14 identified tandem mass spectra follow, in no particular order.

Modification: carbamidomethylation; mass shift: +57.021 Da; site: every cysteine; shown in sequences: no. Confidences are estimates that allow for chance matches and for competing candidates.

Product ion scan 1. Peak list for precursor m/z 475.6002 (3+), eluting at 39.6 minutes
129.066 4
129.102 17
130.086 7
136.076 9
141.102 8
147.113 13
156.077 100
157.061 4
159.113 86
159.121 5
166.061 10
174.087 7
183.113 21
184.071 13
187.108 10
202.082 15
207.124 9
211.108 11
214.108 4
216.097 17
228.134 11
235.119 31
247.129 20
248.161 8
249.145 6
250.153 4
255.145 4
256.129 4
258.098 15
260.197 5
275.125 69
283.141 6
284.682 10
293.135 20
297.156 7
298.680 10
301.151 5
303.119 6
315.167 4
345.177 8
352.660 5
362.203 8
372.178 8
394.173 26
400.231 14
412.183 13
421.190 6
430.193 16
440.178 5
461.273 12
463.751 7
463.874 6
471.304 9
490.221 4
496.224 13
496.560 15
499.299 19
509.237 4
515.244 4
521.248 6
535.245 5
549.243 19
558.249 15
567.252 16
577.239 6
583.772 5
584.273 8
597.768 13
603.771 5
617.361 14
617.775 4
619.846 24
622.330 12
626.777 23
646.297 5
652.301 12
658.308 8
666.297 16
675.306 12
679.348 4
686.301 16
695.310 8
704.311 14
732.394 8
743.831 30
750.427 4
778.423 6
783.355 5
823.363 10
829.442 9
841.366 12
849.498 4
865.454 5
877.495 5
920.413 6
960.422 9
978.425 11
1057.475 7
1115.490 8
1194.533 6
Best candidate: SVGRVPPDGVVNTK (99%)
Theoretical neutral mass: 1423.7783 Da; Cleavages seen: 11 of 13; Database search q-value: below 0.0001; Organism: Trichoplusia ni; Observed mass: 1423.779 Da
Fragment annotation: 147.113 y1; 248.161 y2; 362.203 y3; 461.273 y4; 617.361 y6; 732.394 y7; 829.442 y8; 463.751 y9^2; 619.846 y12^2; 187.108 b2; 400.231 b4; 499.299 b5; 250.153 b5^2; 298.680 b6^2; 865.454 b9; 129.102 y1-H2O; 130.086 y1-NH3; 345.177 y3-NH3; 159.113 a2; 471.304 a5; 297.156 int VNT-H2O; 315.167 int VNT

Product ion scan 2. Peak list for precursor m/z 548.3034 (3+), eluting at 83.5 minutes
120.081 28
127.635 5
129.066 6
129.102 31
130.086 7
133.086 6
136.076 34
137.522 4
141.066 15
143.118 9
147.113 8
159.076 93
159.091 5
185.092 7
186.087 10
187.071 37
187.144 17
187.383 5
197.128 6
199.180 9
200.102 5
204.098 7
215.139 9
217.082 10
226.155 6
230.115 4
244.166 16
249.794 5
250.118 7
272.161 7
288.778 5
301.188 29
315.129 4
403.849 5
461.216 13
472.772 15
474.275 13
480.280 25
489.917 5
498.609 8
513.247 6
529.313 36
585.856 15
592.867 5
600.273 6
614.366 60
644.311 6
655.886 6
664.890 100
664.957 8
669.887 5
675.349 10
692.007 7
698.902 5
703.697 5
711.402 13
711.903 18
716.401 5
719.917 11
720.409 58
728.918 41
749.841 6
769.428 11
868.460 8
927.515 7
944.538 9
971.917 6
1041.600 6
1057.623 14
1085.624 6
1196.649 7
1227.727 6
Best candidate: DAQTGLLLRTLCGPK (99%)
Theoretical neutral mass: 1641.8872 Da; Cleavages seen: 11 of 14; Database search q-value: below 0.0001; Organism: Trichoplusia ni; Observed mass: 1641.888 Da
Fragment annotation: 147.113 y1; 244.166 y2; 301.188 y3; 461.216 y4; 675.349 y6; 944.538 y8; 472.772 y8^2; 1057.623 y9; 529.313 y9^2; 585.856 y10^2; 1227.727 y11; 614.366 y11^2; 664.890 y12^2; 728.918 y13^2; 187.071 b2; 315.129 b3; 129.102 y1-H2O; 130.086 y1-NH3; 226.155 y2-H2O; 927.515 y8-NH3; 655.886 y12-H2O^2; 719.917 y13-H2O^2; 720.409 y13-NH3^2; 159.076 a2; 187.144 int TL-CO; 197.128 int TL-H2O; 200.102 int AQ; 215.139 int TL; 230.115 int QT; 272.161 int TGL

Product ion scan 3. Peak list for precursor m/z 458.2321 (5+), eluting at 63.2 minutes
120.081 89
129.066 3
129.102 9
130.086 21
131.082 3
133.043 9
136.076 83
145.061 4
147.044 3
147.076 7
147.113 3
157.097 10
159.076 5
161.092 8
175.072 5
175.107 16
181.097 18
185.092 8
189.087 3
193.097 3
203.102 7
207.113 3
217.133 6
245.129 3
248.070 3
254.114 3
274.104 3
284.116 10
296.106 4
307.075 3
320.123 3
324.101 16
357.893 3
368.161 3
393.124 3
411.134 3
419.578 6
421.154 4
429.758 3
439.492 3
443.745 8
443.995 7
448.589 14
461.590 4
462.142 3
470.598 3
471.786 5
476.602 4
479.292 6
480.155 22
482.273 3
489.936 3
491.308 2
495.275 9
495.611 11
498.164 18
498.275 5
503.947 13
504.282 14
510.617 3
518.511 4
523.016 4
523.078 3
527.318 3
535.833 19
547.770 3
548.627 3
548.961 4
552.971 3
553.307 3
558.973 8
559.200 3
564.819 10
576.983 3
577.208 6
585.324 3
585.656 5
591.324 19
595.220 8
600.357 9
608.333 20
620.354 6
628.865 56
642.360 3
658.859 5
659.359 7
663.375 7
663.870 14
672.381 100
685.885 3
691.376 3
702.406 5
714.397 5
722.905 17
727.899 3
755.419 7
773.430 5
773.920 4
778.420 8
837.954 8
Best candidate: YCSSPFTTSGELVRHVRYK (99%)
Theoretical neutral mass: 2286.1215 Da; Cleavages seen: 14 of 18; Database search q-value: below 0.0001; Organism: Trichoplusia ni; Observed mass: 2286.124 Da
Fragment annotation: 147.113 y1; 702.406 y5; 429.758 y6^2; 479.292 y7^2; 535.833 y8^2; 600.357 y9^2; 628.865 y10^2; 419.578 y10^3; 672.381 y11^2; 448.589 y11^3; 722.905 y12^2; 482.273 y12^3; 773.430 y13^2; 324.101 b2; 411.134 b3; 498.164 b4; 595.220 b5; 129.102 y1-H2O; 130.086 y1-NH3; 147.076 y2-NH3^2; 527.318 y8-NH3^2; 620.354 y10-NH3^2; 663.375 y11-H2O^2; 663.870 y11-NH3^2; 714.397 y12-NH3^2; 837.954 y14-H2O^2; 393.124 b3-H2O; 480.155 b4-H2O; 577.208 b5-H2O; 296.106 a2; 145.061 int SG; 157.097 int SP-CO; 161.092 int TS-CO; 175.072 int SS; 175.107 int TT-CO; 185.092 int SP; 189.087 int TS; 203.102 int TT; 217.133 int PF-CO; 245.129 int PF; 248.070 int CS; 274.104 int SGE; 120.081 F immonium; 133.043 C(cam) immonium; 136.076 Y immonium

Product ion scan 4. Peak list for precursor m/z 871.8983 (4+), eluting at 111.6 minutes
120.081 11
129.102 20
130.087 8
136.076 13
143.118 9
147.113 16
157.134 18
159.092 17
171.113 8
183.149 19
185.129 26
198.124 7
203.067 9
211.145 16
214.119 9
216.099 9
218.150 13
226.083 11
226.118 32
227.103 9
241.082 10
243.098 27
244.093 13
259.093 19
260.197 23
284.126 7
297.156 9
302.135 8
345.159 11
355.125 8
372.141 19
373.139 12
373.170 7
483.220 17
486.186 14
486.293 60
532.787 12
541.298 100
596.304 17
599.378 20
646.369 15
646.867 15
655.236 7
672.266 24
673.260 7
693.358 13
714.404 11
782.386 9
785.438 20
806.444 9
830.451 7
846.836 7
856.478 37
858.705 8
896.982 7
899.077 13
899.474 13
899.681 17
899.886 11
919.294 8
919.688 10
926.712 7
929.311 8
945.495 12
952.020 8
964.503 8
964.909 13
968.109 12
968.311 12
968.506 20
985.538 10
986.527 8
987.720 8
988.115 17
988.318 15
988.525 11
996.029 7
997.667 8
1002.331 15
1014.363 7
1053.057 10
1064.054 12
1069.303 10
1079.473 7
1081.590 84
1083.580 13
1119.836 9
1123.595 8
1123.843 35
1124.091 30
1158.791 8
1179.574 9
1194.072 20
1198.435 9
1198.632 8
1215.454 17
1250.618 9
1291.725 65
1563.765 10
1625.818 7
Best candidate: [Acetyl]-AEENWNDENAEAGSMAVDSMPLPQAADIPEIK (90%)
Theoretical neutral mass: 3483.5446 Da; Cleavages seen: 14 of 31; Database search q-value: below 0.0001; Organism: Trichoplusia ni; Observed mass: 3483.564 Da
Fragment annotation: 147.113 y1; 260.197 y2; 486.293 y4; 599.378 y5; 714.404 y6; 785.438 y7; 856.478 y8; 1081.590 y10; 541.298 y10^2; 1291.725 y12; 646.369 y12^2; 243.098 b2; 372.141 b3; 486.186 b4; 672.266 b5; 1215.454 b10; 129.102 y1-H2O; 130.087 y1-NH3; 532.787 y10-NH3^2; 655.236 b5-NH3; 1198.435 b10-NH3; 216.099 int AGS; 284.126 int VDS-H2O; 297.156 int PQA; 302.135 int VDS; 355.125 int EEN-H2O; 373.139 int EEN; 373.170 int AVDS; 483.220 int PQAAD; 596.304 int PQAADI; 159.092 W immonium; 646.867 y12^2 13C

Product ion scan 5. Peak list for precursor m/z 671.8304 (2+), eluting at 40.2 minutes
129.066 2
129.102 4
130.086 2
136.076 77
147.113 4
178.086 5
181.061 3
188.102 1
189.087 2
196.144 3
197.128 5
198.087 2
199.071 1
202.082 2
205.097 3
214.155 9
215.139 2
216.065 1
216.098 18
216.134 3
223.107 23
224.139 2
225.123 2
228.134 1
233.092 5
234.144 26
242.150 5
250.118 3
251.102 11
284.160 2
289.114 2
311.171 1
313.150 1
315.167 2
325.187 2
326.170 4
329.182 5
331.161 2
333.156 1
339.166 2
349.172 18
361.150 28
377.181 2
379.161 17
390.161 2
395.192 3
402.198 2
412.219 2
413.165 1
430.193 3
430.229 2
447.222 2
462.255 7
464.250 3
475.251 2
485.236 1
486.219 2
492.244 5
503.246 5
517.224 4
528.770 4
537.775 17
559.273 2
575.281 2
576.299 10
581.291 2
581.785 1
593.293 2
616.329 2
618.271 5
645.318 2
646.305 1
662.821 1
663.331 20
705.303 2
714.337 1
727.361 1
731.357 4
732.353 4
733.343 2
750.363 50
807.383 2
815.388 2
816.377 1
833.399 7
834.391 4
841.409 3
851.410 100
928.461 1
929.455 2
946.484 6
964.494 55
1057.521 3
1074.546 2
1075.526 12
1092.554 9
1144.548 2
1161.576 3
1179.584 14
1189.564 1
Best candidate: YSQLTSSNLDSK (99%)
Theoretical neutral mass: 1341.6412 Da; Cleavages seen: 11 of 11; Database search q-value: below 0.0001; Organism: Trichoplusia ni; Observed mass: 1341.646 Da
Fragment annotation: 147.113 y1; 234.144 y2; 349.172 y3; 462.255 y4; 576.299 y5; 663.331 y6; 750.363 y7; 851.410 y8; 964.494 y9; 1092.554 y10; 1179.584 y11; 251.102 b2; 379.161 b3; 492.244 b4; 593.293 b5; 129.102 y1-H2O; 130.086 y1-NH3; 216.134 y2-H2O; 331.161 y3-H2O; 559.273 y5-NH3; 645.318 y6-H2O; 646.305 y6-NH3; 732.353 y7-H2O; 733.343 y7-NH3; 833.399 y8-H2O; 834.391 y8-NH3; 946.484 y9-H2O; 1074.546 y10-H2O; 1075.526 y10-NH3; 537.775 y10-H2O^2; 1161.576 y11-H2O; 581.291 y11-H2O^2; 581.785 y11-NH3^2; 233.092 b2-H2O; 361.150 b3-H2O; 575.281 b5-H2O; 223.107 a2; 464.250 a4; 662.821 precursor-H2O^2; 188.102 int SQ-CO; 189.087 int TS; 197.128 int LT-H2O; 198.087 int SQ-H2O; 202.082 int SN; 214.155 int QL-CO; 215.139 int LT; 216.098 int SQ; 228.134 int NL; 242.150 int QL; 289.114 int SSN; 311.171 int SQL-H2O; 315.167 int SNL; 329.182 int SQL; 390.161 int TSSN; 402.198 int SSNL; 430.193 int SNLD; 430.229 int SQLT; 136.076 Y immonium

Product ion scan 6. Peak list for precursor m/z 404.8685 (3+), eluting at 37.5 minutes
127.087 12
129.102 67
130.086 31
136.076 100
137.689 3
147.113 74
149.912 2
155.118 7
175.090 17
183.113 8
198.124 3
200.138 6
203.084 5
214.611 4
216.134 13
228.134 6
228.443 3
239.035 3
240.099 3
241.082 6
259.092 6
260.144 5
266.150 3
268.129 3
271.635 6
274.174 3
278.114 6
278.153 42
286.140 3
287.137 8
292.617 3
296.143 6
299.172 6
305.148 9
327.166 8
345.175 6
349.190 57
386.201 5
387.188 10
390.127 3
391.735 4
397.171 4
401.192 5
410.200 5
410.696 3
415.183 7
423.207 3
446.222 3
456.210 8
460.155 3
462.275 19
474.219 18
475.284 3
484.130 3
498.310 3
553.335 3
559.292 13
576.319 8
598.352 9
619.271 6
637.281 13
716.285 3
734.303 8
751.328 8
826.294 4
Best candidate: SKEEYNIAMK (99%)
Theoretical neutral mass: 1211.5856 Da; Cleavages seen: 8 of 9; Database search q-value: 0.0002; Organism: Trichoplusia ni; Observed mass: 1211.584 Da
Fragment annotation: 147.113 y1; 278.153 y2; 349.190 y3; 462.275 y4; 576.319 y5; 216.134 b2; 345.175 b3; 474.219 b4; 637.281 b5; 751.328 b6; 129.102 y1-H2O; 130.086 y1-NH3; 260.144 y2-H2O; 559.292 y5-NH3; 198.124 b2-H2O; 327.166 b3-H2O; 456.210 b4-H2O; 619.271 b5-H2O; 734.303 b6-NH3; 446.222 a4; 175.090 int AM-CO; 200.138 int NI-CO; 203.084 int AM; 228.134 int NI; 241.082 int EE-H2O; 259.092 int EE; 278.114 int YN; 299.172 int NIA; 387.188 int KEE; 136.076 Y immonium

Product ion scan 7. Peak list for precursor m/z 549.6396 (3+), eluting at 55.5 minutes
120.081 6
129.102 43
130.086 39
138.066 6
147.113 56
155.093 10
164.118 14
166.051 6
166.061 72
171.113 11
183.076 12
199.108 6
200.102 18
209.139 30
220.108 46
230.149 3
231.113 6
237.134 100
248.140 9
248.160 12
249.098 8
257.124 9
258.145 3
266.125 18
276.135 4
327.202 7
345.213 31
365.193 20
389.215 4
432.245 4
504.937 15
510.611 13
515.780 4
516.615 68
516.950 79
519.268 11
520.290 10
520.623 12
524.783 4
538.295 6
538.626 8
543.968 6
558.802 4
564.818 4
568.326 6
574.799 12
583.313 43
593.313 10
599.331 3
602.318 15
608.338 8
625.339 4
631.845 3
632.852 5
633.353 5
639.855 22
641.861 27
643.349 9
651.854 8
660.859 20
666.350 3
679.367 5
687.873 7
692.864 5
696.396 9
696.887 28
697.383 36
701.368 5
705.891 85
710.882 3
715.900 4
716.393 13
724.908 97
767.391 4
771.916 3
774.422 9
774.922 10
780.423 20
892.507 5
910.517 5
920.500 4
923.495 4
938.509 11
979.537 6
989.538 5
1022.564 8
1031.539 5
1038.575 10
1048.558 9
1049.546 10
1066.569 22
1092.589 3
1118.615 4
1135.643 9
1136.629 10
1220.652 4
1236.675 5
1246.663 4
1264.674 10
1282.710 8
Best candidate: VHQFLVRTFSSPTK (99%)
Theoretical neutral mass: 1645.8940 Da; Cleavages seen: 13 of 13; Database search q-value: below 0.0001; Organism: Trichoplusia ni; Observed mass: 1645.897 Da
Fragment annotation: 147.113 y1; 248.160 y2; 345.213 y3; 432.245 y4; 666.350 y6; 767.391 y7; 923.495 y8; 1022.564 y9; 1135.643 y10; 568.326 y10^2; 1282.710 y11; 641.861 y11^2; 705.891 y12^2; 774.422 y13^2; 516.615 y13^3; 237.134 b2; 365.193 b3; 625.339 b5; 564.818 b9^2; 608.338 b10^2; 651.854 b11^2; 129.102 y1-H2O; 130.086 y1-NH3; 230.149 y2-H2O; 327.202 y3-H2O; 1118.615 y10-NH3; 632.852 y11-H2O^2; 633.353 y11-NH3^2; 696.887 y12-H2O^2; 697.383 y12-NH3^2; 599.331 b10-H2O^2; 209.139 a2; 543.968 precursor-NH3^3; 389.215 int QFL; 120.081 F immonium; 516.950 y13^3 13C; 774.922 y13^2 13C

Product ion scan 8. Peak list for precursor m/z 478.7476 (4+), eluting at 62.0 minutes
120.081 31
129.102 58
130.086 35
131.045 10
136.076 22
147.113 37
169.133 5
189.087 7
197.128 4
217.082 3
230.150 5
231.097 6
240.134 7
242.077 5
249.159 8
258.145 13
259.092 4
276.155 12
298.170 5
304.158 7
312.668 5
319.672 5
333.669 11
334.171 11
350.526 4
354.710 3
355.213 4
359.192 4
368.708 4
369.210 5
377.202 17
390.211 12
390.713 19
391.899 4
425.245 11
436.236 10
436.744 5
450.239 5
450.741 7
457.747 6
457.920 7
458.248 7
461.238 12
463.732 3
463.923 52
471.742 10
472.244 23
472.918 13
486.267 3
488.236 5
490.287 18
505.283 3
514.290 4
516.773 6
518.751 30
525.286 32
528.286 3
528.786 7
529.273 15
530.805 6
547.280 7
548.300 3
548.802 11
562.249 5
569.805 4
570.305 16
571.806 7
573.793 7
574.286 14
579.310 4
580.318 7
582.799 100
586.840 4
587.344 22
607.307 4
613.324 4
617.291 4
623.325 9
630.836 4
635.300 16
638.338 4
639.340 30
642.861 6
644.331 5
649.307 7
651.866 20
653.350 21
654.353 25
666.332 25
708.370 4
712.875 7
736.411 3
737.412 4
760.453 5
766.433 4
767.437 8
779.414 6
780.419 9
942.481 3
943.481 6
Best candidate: TKEEFIDAEGRRWFK (99%)
Theoretical neutral mass: 1910.9639 Da; Cleavages seen: 8 of 14; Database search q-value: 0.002; Organism: Trichoplusia ni; Observed mass: 1910.961 Da
Fragment annotation: 147.113 y1; 425.245 y6^2; 525.286 y8^2; 350.526 y8^3; 582.799 y9^2; 639.340 y10^2; 712.875 y11^2; 230.150 b2; 359.192 b3; 488.236 b4; 635.300 b5; 129.102 y1-H2O; 130.086 y1-NH3; 516.773 y8-NH3^2; 573.793 y9-H2O^2; 574.286 y9-NH3^2; 617.291 b5-H2O; 607.307 a5; 120.081 F immonium

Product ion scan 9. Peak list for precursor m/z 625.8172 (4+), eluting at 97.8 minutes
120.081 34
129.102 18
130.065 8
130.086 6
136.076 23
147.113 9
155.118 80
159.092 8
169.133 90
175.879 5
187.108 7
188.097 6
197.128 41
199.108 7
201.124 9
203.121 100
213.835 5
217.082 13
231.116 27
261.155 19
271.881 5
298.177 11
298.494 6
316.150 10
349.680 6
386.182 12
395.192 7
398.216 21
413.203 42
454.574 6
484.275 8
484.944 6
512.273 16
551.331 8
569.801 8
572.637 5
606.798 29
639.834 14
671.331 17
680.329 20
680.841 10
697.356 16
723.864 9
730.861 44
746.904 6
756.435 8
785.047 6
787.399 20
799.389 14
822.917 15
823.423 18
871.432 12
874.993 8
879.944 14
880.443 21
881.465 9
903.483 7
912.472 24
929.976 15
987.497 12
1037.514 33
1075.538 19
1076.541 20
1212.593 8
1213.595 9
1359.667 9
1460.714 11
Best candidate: VMPVTDVNAITFHYLQCIHNK (99%)
Theoretical neutral mass: 2499.2403 Da; Cleavages seen: 15 of 20; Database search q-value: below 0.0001; Organism: Trichoplusia ni; Observed mass: 2499.240 Da
Fragment annotation: 147.113 y1; 261.155 y2; 398.216 y3; 671.331 y5; 799.389 y6; 912.472 y7; 1075.538 y8; 1212.593 y9; 606.798 y9^2; 1359.667 y10; 680.329 y10^2; 1460.714 y11; 730.861 y11^2; 787.399 y12^2; 822.917 y13^2; 879.944 y14^2; 1037.514 y17^2; 231.116 b2; 129.102 y1-H2O; 130.086 y1-NH3; 871.432 y14-NH3^2; 203.121 a2; 169.133 int PV-CO; 197.128 int PV; 201.124 int VT; 217.082 int TD; 298.177 int PVT; 316.150 int VTD; 386.182 int TFH; 413.203 int PVTD; 512.273 int PVTDV; 120.081 F immonium; 136.076 Y immonium; 823.423 y13^2 13C; 880.443 y14^2 13C; 1076.541 y8 13C; 1213.595 y9 13C

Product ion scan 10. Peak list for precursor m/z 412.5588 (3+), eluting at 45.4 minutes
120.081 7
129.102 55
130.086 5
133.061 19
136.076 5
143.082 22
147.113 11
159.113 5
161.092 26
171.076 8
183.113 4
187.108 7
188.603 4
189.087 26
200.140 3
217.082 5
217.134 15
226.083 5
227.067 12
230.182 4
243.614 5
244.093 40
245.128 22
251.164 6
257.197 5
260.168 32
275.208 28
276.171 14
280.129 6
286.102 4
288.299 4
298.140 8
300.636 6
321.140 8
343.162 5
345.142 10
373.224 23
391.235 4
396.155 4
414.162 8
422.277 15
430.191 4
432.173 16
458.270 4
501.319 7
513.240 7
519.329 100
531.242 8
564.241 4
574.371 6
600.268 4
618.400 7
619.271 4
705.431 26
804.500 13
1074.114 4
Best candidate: STDQVSVPFKK (99%)
Theoretical neutral mass: 1234.6558 Da; Cleavages seen: 8 of 10; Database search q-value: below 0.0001; Organism: Trichoplusia ni; Observed mass: 1234.655 Da
Fragment annotation: 147.113 y1; 275.208 y2; 422.277 y3; 519.329 y4; 260.168 y4^2; 618.400 y5; 705.431 y6; 804.500 y7; 189.087 b2; 432.173 b4; 531.242 b5; 129.102 y1-H2O; 130.086 y1-NH3; 257.197 y2-H2O; 501.319 y4-H2O; 458.270 y8-NH3^2; 171.076 b2-H2O; 286.102 b3-H2O; 414.162 b4-H2O; 600.268 b6-H2O; 161.092 a2; 159.113 int VS-CO; 187.108 int VS; 217.082 int TD; 217.134 int PF-CO; 244.093 int DQ; 245.128 int PF; 276.171 int FK; 343.162 int DQV; 345.142 int TDQ; 373.224 int PFK; 430.191 int DQVS; 120.081 F immonium

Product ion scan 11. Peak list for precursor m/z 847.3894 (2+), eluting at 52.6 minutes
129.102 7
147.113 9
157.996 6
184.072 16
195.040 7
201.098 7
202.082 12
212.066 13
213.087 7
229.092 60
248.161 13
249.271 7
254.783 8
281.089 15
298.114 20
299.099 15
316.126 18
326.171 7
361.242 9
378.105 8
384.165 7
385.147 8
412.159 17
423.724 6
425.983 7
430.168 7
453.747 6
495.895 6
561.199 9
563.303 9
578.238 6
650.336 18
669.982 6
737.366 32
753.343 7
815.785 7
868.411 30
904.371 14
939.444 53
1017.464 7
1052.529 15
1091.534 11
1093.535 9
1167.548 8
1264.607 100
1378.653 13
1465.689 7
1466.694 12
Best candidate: NNSNPDLAMSSSDITK (99%)
Theoretical neutral mass: 1692.7625 Da; Cleavages seen: 13 of 15; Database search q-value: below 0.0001; Organism: Trichoplusia ni; Observed mass: 1692.764 Da
Fragment annotation: 147.113 y1; 248.161 y2; 361.242 y3; 563.303 y5; 650.336 y6; 737.366 y7; 868.411 y8; 939.444 y9; 1052.529 y10; 1167.548 y11; 1264.607 y12; 1378.653 y13; 1465.689 y14; 229.092 b2; 316.126 b3; 430.168 b4; 129.102 y1-H2O; 212.066 b2-NH3; 298.114 b3-H2O; 299.099 b3-NH3; 412.159 b4-H2O; 201.098 a2; 184.072 int NS-H2O; 202.082 int NS; 213.087 int PD; 326.171 int PDL; 1466.694 y14 13C

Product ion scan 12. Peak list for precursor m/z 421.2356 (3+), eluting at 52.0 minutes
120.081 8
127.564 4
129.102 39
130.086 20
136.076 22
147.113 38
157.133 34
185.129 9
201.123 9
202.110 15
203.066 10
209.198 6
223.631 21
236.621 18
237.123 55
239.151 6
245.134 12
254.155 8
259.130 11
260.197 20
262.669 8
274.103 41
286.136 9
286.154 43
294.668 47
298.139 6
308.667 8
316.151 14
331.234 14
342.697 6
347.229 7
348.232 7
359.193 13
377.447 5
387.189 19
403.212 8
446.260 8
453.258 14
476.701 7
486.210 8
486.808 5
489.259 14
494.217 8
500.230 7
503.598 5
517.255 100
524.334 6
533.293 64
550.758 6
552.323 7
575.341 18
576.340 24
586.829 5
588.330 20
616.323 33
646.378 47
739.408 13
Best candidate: VRM[Oxidation]NVLSDALK (99%)
Theoretical neutral mass: 1260.6860 Da; Cleavages seen: 8 of 10; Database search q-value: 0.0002; Organism: Trichoplusia ni; Observed mass: 1260.685 Da
Fragment annotation: 147.113 y1; 260.197 y2; 331.234 y3; 446.260 y4; 223.631 y4^2; 533.293 y5; 646.378 y6; 403.212 b3; 202.110 b3^2; 517.255 b4; 259.130 b4^2; 616.323 b5; 308.667 b5^2; 129.102 y1-H2O; 130.086 y1-NH3; 239.151 b2-NH3; 120.081 b2-NH3^2; 453.258 b4-CH4SO; 500.230 b4-NH3; 552.323 b5-CH4SO; 489.259 a4; 588.330 a5; 157.133 int AL-CO; 185.129 int AL; 201.123 int LS; 203.066 int SD; 274.103 int SDA; 298.139 int LSD-H2O; 316.151 int LSD; 387.189 int LSDA

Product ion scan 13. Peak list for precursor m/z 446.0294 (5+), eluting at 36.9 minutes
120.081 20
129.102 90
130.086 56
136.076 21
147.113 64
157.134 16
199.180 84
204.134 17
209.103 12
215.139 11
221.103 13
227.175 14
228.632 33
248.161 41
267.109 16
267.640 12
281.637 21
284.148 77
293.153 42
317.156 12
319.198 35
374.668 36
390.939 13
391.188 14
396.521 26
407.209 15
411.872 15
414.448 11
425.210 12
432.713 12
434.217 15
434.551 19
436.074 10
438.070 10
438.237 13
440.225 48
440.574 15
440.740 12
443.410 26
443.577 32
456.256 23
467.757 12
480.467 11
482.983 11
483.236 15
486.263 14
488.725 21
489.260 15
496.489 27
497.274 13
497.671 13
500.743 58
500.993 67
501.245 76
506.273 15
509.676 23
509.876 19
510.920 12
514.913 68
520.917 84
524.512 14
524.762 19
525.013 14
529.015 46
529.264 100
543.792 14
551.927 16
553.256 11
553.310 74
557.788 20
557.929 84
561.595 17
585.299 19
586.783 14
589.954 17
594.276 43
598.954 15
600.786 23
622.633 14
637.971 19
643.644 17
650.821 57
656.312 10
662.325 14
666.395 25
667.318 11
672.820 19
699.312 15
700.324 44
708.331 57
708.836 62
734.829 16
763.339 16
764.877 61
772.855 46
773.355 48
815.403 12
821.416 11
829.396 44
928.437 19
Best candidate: LLAPRDMRHHADLDEHATK (99%)
Theoretical neutral mass: 2225.1124 Da; Cleavages seen: 11 of 18; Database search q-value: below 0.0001; Organism: Trichoplusia ni; Observed mass: 2225.111 Da
Fragment annotation: 147.113 y1; 248.161 y2; 319.198 y3; 456.256 y4; 228.632 y4^2; 585.299 y5; 293.153 y5^2; 700.324 y6; 407.209 y7^2; 928.437 y8; 520.917 y13^3; 643.644 y16^3; 667.318 y17^3; 227.175 b2; 666.395 b6; 821.416 b14^2; 129.102 y1-H2O; 130.086 y1-NH3; 284.148 y5-H2O^2; 199.180 a2; 425.210 int MRH; 440.225 int APRD

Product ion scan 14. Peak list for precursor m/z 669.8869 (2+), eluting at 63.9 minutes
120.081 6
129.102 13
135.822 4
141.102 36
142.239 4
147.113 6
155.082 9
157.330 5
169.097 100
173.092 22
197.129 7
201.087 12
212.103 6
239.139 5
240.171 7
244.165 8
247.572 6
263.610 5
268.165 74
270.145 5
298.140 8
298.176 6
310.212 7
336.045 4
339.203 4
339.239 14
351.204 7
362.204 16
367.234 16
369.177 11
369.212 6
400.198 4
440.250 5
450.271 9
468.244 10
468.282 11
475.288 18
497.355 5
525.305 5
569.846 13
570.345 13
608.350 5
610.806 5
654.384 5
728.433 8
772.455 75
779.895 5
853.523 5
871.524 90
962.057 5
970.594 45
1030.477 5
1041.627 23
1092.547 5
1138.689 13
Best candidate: AEPAVVTPVLNTK (99%)
Theoretical neutral mass: 1337.7555 Da; Cleavages seen: 8 of 12; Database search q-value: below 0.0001; Organism: Trichoplusia ni; Observed mass: 1337.759 Da
Fragment annotation: 147.113 y1; 362.204 y3; 475.288 y4; 772.455 y7; 871.524 y8; 970.594 y9; 1041.627 y10; 1138.689 y11; 569.846 y11^2; 201.087 b2; 298.140 b3; 369.177 b4; 468.244 b5; 129.102 y1-H2O; 654.384 y6-NH3; 853.523 y8-H2O; 173.092 a2; 270.145 a3; 440.250 a5; 141.102 int PA-CO; 169.097 int PA; 197.129 int PV; 268.165 int PAV; 298.176 int VTP; 310.212 int PVL; 367.234 int PAVV; 468.282 int PAVVT; 525.305 int PVLNT; 570.345 y11^2 13C

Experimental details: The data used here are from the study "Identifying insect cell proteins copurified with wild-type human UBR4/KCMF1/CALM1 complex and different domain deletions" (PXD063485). Source organism: Trichoplusia ni. Enzymatic digestion was performed using trypsin. Fragment spectra were generated by HCD and measured on Orbitrap Exploris 480.